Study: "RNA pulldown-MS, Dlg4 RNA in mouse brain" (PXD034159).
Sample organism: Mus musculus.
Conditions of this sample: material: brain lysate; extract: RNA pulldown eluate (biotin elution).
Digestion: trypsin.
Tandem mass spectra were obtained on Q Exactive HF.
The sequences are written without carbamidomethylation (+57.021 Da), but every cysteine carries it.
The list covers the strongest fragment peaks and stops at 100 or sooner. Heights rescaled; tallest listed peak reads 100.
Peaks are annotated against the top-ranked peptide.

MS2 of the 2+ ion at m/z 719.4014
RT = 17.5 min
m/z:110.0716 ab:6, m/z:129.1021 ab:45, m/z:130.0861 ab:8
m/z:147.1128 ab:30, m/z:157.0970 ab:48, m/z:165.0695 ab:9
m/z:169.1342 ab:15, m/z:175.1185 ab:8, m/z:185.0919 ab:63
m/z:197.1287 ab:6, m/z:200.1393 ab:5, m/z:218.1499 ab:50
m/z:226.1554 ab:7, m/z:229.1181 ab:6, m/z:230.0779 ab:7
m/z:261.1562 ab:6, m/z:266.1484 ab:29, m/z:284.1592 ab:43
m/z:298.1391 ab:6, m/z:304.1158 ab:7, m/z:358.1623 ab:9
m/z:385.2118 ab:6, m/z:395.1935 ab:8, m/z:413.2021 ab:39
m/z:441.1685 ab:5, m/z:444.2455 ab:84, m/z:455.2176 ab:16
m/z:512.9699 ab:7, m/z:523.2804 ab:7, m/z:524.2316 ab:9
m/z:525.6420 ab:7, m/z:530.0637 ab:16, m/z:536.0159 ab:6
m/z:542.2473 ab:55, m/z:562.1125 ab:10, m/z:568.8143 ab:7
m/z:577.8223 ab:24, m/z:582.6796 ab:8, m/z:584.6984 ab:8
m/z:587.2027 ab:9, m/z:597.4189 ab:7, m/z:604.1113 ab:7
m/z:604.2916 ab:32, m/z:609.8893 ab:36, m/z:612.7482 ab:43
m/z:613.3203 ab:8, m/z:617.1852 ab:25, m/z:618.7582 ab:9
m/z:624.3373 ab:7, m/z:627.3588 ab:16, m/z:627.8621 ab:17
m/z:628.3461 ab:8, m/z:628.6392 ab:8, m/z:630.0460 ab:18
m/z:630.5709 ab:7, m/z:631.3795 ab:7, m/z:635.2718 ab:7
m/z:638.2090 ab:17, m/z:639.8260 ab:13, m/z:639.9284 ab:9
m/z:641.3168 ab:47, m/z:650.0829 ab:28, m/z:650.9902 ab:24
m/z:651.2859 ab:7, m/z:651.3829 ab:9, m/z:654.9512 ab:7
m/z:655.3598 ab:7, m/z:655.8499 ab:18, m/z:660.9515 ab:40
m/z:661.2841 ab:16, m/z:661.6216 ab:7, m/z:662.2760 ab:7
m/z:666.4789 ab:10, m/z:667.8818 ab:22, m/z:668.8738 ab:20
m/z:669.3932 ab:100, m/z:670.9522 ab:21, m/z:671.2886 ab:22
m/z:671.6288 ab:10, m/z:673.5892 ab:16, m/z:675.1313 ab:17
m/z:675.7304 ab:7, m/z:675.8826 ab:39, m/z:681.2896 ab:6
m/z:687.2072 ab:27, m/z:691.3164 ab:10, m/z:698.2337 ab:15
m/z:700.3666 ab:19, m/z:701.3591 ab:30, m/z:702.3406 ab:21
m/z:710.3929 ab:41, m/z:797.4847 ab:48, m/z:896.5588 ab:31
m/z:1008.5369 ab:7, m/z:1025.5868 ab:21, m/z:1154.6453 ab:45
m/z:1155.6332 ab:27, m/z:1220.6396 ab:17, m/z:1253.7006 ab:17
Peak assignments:
147.1128 y1 +K
218.1499 y2 +A
444.2455 y4 +PE
669.3932 y6 +PK
797.4847 y7 +K
896.5588 y8 +V
1025.5868 y9 +E
1154.6453 y10 +E
577.8223 y10^2+
1253.7006 y11 +V
627.3588 y11^2+
675.8826 y12^2+ +P
185.0919 b2 +SP
284.1592 b3 +V
413.2021 b4 +E
542.2473 b5 +E
641.3168 b6 +V
385.2118 b7^2+ +K
1220.6396 b11
129.1021 y1-H2O
130.0861 y1-NH3
200.1393 y2-H2O
651.3829 y6-H2O
568.8143 y10-H2O^2+
266.1484 b3-H2O
395.1935 b4-H2O
524.2316 b5-H2O
157.0970 a2
613.3203 a6
710.3929 precursor-H2O^2+
169.1342 int(PV-CO)
197.1287 int(PV)
226.1554 int(KP)
229.1181 int(VE)
298.1391 int(PEA)
358.1623 int(VEE)
627.8621 y11^2+ 13C
Leading candidate: SPVEEVKPKPEAK, 99%
PTMs: none
Molecular formula: C64H108N16O21
Calculated monoisotopic mass: 1436.7875 Da
Precursor mass error: +0.5 ppm
Share of listed intensity explained: 55%
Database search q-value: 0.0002
Source protein: Neurofilament medium polypeptide (Nefm, P08553)
Protein positions: 610-622
Organism: Mus musculus
Neutral mass: 1436.788 Da
Residues whose order the peaks leave open: P8-K9, P10-E11